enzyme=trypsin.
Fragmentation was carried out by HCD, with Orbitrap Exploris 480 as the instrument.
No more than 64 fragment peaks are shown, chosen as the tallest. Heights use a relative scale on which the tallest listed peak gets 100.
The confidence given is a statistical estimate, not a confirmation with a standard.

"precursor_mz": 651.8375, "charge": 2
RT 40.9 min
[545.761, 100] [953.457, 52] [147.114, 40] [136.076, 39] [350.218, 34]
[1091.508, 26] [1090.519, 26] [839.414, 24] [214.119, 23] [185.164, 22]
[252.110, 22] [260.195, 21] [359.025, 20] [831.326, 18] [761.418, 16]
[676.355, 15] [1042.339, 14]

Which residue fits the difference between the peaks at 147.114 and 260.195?
A residue mass of 113.084, that of leucine or isoleucine (L/I), matches the observed gap of 113.081.

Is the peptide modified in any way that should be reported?
No reportable modification.

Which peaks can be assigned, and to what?
147.114 [y1 +K]; 260.195 [y2 +I]; 676.355 [y6]; 839.414 [y7 +Y]; 953.457 [y8 +N]; 1090.519 [y9 +H]; 545.761 [y9 2+]; 350.218 [b3 +IVH]; 185.164 [a2]; 252.110 [int. HN]; 136.076 [imm(Y)]

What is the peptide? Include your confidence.
IVHNYSEAEIK - confident